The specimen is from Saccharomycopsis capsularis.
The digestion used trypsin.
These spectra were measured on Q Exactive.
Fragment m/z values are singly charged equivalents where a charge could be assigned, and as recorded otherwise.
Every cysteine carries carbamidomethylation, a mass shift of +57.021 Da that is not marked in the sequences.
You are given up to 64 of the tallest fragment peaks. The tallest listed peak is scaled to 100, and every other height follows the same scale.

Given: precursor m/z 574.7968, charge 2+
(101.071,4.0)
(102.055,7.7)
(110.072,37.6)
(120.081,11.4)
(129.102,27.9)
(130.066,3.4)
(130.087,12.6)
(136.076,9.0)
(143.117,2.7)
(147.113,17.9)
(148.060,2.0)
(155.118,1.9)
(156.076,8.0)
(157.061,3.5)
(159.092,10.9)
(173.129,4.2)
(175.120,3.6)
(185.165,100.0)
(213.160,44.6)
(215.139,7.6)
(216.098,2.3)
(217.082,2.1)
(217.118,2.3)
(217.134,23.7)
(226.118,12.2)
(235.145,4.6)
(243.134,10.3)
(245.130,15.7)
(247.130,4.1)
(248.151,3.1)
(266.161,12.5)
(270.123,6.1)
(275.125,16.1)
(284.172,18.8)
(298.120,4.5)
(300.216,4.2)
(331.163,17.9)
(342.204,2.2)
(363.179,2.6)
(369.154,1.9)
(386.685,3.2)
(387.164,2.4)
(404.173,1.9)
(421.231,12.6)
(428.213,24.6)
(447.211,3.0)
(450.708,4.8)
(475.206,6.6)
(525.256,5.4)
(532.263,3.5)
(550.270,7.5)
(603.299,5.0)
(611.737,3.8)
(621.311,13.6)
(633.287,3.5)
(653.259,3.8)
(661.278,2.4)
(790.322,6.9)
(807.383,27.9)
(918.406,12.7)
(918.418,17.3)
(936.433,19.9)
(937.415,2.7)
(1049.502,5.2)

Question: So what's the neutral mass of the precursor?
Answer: Computed: 1147.579 Da. Method: (m/z − 1.00728) × 2.

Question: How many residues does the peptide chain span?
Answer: A total of 9 residues.

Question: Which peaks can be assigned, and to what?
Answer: a2 at 185.17, b2 at 213.16, immonium H at 110.07, y1-H2O at 129.10, y6 at 807.38, y7 at 936.43, y2 at 284.17, y1 at 147.11, y7-H2O at 918.42, int. HH at 275.13, y5 at 621.31, y1-NH3 at 130.09, y3 at 421.23, y2-H2O at 266.16, immonium W at 159.09, int. IE at 243.13, immonium E at 102.06, int. IE-CO at 215.14, y4 at 550.27, int. AEHH at 475.21, y5-H2O at 603.30, int. HH-CO at 247.13, y4-H2O at 532.26, int. EWA at 387.16, b3 at 342.20, int. EWA-H2O at 369.15

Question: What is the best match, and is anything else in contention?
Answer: VIEWAEHHK [0.99]

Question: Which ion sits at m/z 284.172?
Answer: m/z 284.172 is labelled y2, which refers to the last 2 residues (HK), charge 1+.